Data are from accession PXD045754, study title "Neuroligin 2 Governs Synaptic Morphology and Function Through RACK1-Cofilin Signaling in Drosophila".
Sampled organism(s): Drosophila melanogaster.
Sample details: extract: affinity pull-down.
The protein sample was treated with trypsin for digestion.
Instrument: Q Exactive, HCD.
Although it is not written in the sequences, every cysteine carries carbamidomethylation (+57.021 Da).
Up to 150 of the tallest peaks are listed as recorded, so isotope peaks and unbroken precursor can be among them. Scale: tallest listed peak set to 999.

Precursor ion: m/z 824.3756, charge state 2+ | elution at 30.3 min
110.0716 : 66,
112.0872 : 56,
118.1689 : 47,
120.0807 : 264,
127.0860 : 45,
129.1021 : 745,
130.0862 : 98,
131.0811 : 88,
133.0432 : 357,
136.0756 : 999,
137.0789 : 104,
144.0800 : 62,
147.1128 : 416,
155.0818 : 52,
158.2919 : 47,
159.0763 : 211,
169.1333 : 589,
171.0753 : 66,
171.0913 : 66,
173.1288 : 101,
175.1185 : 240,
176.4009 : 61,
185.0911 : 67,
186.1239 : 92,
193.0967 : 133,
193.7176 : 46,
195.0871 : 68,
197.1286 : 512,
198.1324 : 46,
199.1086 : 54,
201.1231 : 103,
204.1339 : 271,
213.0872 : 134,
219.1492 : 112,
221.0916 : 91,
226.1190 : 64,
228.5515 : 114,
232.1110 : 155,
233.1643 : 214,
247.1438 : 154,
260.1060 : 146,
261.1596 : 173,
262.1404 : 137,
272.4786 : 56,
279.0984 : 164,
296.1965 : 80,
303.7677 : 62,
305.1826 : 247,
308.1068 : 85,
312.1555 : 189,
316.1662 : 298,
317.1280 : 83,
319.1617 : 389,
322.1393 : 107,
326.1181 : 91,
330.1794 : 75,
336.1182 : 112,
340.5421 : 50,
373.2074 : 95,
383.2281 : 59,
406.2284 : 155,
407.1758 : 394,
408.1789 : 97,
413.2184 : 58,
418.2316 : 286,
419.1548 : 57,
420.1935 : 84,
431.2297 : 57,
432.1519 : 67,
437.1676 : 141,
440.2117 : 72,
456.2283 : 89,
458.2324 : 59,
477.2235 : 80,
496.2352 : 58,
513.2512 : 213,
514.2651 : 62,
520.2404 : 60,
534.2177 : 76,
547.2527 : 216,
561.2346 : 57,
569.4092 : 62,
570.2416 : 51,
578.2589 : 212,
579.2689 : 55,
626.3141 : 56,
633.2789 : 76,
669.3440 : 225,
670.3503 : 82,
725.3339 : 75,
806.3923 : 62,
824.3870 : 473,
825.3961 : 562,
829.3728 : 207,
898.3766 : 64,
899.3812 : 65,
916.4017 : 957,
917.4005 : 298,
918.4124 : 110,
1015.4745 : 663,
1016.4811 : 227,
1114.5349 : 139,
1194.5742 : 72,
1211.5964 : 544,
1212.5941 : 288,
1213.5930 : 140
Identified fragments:
* 175.12 = y1 +R
* 456.23 = y4 +HGS
* 513.25 = y5 +G
* 669.34 = y7 +GV
* 829.37 = y8 +C
* 916.40 = y9 +S
* 1015.47 = y10 +V
* 1114.53 = y11 +V
* 1211.60 = y12 +P
* 159.08 = b2 +TG
* 322.14 = b3 +Y
* 437.17 = b4 +D
* 534.22 = b5 +P
* 633.28 = b6 +V
* 899.38 = y9-NH3
* 1194.57 = y12-NH3
* 419.15 = b4-H2O
* 131.08 = a2
* 296.20 = internal PVV
* 312.16 = internal DPV
* 317.13 = internal CGV
* 336.12 = internal GYD
* 383.23 = internal PVVS
* 110.07 = imm(H)
* 112.09 = imm(R-NH3)
* 133.04 = imm(C(cam))
* 136.08 = imm(Y)
* 137.08 = imm(Y) M+1
* 670.35 = y7 M+1
* 917.40 = y9 M+1
* 1016.48 = y10 M+1
* 1212.59 = y12 M+1
* 1213.59 = y12 M+2
Rank 1: TGYDPVVSCGVGHGSR (fairly confident)
Modified residues: only the fixed ones | Formula: C68H106N22O24S | Monoisotopic mass: 1646.7471 Da | Error: -6.3 ppm | Matched intensity: 40% | Protein match: Larval serum protein 2 (Lsp2, Q24388) | Residues: 643-658 | Taxon: Drosophila melanogaster | Observed mass: 1646.737 Da | Order not shown by the fragments: T1-G2, G10-V11, H13-S15